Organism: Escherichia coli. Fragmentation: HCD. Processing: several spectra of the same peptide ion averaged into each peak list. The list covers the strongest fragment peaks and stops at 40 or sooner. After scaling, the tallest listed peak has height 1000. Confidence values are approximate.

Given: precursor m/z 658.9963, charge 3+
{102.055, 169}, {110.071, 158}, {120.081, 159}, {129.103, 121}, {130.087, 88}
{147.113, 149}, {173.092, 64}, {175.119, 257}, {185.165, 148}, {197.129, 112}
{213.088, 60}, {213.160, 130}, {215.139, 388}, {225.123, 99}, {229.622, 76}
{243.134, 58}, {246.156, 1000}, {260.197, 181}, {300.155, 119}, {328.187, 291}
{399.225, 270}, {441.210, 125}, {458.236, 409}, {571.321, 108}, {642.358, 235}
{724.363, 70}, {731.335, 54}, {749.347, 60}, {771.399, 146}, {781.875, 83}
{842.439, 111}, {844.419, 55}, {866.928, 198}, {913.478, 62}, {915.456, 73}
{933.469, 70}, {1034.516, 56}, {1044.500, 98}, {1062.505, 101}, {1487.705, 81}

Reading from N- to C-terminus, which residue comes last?
R, that is, arginine.

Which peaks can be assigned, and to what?
175.12: y1 +R, 246.16: y2 +A, 458.24: y4 +PD, 229.62: y4++, 571.32: y5 +I, 642.36: y6 +A, 771.40: y7 +E, 842.44: y8 +A, 913.48: y9 +A, 781.88: y15++, 866.93: y17++ +GL, 243.13: b2 +EL, 300.16: b3 +G, 749.35: b7, 933.47: b9 +IA, 1062.51: b10 +E, 441.21: y4-NH3, 225.12: b2-H2O, 731.34: b7-H2O, 844.42: b8-H2O, 915.46: b9-H2O, 1044.50: b10-H2O, 102.06: a1, 215.14: a2, 1034.52: a10, 213.09: internal-PD

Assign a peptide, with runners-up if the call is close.
1. ELGLDQAIAEAAEAIPDAR plus a sodium ion in place of a proton (+21.982 Da), site not determined	confident

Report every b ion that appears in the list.
b2, b3, b7, b9 and b10.

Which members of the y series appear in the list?
y1, y2, y4, y5, y6, y7, y8, y9, y15 and y17.

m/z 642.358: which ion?
mz=642.358; ion=y6; description=the last 6 residues (AIPDAR), charge 1+